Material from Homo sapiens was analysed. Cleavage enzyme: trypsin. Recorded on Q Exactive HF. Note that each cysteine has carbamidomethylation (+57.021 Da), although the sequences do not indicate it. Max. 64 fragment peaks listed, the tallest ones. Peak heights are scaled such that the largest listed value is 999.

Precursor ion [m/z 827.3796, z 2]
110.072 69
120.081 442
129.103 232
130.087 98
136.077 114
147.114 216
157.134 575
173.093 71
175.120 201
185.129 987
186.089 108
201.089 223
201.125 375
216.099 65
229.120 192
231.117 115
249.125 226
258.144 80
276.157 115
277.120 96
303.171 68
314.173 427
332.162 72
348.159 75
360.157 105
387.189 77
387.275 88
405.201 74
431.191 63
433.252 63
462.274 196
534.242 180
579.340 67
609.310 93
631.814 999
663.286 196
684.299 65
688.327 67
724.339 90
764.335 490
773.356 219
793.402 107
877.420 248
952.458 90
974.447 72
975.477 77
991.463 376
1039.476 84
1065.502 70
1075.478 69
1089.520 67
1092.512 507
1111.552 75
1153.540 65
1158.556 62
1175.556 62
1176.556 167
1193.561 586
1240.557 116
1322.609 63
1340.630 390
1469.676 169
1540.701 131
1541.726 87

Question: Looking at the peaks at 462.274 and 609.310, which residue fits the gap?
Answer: Delta = 147.036; match: methionine (M) with oxidation (residue mass 147.035).

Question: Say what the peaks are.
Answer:
120.081	immonium F
201.125	a(2)
129.103	y(1)-H2O
147.114	y(1)
462.274	y(4)
229.120	b(2)
1176.556	y(11)-CH4SO
1240.557	y(11)
130.087	y(1)-NH3
609.310	y(5)
952.458	y(8)
724.339	y(6)
1039.476	y(9)
258.144	a(3)
1089.520	y(10)-CH4SO
684.299	b(7)-H2O

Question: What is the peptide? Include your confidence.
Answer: DLGQSNSDLDM[Oxidation]PFAK, probability 99%